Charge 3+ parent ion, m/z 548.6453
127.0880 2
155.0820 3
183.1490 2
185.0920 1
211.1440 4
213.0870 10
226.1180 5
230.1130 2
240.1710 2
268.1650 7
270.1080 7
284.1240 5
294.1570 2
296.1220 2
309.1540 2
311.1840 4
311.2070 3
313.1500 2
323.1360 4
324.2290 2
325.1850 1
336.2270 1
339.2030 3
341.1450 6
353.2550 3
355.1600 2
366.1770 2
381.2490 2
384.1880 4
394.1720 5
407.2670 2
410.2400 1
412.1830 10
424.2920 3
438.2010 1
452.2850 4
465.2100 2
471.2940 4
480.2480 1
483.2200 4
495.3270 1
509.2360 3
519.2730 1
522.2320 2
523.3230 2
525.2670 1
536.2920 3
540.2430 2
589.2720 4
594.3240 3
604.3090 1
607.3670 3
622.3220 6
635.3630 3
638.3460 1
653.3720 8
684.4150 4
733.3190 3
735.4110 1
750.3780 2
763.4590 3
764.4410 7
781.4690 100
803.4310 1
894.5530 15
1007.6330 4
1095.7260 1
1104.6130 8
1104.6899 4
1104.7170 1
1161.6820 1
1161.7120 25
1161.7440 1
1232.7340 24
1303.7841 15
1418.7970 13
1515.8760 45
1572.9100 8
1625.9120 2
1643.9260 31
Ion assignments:
y(7)	781.4690
y(15)	1515.8760
p	1643.9260
y(11)	1161.7120
y(13)	1303.7841
y(8)	894.5530
y(14)	1418.7970
b(5)	412.1830
int PD	213.0870
int GPD	270.1080
int GPL	268.1650
y(7)-17	764.4410
b(4)	341.1450
b(5)-18	394.1720
int PDA	284.1240
b(3)	226.1180
y(4)	471.2940
b(6)	483.2200
y(9)	1007.6330
int PGR	311.1840
y(10)	1104.6899
y(6)	684.4150
a(5)	384.1880
int PL	211.1440
b(4)-18	323.1360
int PGRPQV	635.3630
int GP	155.0820
int AGPL	339.2030
int PGRPQ	536.2920
int PDAAGP	509.2360
int PDAA	355.1600
int PL-28	183.1490
int GPLL	381.2490
b(7)	540.2430
int GP-28	127.0880
b(9)	750.3780
a(4)	313.1500
int PLL	324.2290
b(6)-18	465.2100
b(7)-18	522.2320
int PD-28	185.0920
int PQV	325.1850
Possible peptides:
1) AGPDAAGPLLPGRPQVK (99%)
Modified residues: none | Molecular formula: C73H122N22O21 | Monoisotopic mass: 1642.9155 Da | Precursor error: -0.9 ppm | Bonds covered: 11 of 16 | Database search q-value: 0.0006 | Species: Homo sapiens | Neutral mass: 1642.914 Da | Order not shown by the fragments: A1-G2, G12-R13, P14-K17

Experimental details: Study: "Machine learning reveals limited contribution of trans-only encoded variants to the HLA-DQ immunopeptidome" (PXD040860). Sample species: Homo sapiens. Sample details: run type: fraction series; strain: IHW09090; material: HLA-homozygous B lymphoblastoid cells; medium: RPMI with 15% fetal bovine serum and sodium pyruvate; extract: HLA-DQ-bound peptides (SPVL3 antibody affinity eluate); fraction: RP-HPLC fraction 19. No enzymatic digestion preceded the measurement of these peptides. Analysis was carried out on TripleTOF 5600.